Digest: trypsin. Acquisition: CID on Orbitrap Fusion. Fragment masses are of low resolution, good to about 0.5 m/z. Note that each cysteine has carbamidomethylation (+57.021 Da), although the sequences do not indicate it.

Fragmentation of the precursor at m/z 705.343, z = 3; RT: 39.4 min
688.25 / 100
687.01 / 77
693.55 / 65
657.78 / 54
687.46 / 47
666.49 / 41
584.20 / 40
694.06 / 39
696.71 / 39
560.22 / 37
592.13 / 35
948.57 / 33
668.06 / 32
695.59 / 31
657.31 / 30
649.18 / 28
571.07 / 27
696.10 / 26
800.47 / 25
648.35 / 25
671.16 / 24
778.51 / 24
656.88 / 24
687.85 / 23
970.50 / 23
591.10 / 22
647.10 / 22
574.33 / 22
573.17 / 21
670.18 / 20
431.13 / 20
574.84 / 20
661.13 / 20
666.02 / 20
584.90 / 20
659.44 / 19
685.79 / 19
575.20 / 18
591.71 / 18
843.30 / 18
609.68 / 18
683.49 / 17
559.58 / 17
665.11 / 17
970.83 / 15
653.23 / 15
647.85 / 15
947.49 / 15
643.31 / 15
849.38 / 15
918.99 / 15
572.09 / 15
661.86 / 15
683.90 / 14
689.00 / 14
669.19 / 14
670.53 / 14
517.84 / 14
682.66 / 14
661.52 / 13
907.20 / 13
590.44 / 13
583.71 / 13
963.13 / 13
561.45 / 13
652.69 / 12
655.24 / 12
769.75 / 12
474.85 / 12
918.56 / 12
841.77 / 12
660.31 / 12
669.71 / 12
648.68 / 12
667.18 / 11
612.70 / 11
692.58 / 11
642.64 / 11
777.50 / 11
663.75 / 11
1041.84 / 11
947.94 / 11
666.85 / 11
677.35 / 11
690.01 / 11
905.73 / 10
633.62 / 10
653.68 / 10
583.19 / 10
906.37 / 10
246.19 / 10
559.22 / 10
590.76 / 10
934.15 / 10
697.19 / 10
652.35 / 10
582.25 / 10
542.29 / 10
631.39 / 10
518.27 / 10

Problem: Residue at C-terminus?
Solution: Arginine [R].

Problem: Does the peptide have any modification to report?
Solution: No, none.

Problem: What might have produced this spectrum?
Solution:
* MEPQHSEQSLFLQQQQR - 98%

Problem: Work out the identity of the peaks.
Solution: 559.22 -> y(4), 574.33 -> y(9) 2+, 584.20 -> b(10) 2+, 657.78 -> b(11) 2+, 687.46 -> y(5), 778.51 -> b(13) 2+, 800.47 -> y(6), 947.49 -> y(7), 970.50 -> b(16) 2+

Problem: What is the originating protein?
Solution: Transcriptional corepressor SEUSS (SEU, Q8W234), residues 217 to 233 (shared; other genes: 5).

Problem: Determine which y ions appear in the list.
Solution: y4, y5, y6, y7 and y9.

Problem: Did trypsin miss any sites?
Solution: No missed cleavages.

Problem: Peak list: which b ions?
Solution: b10, b11, b13 and b16.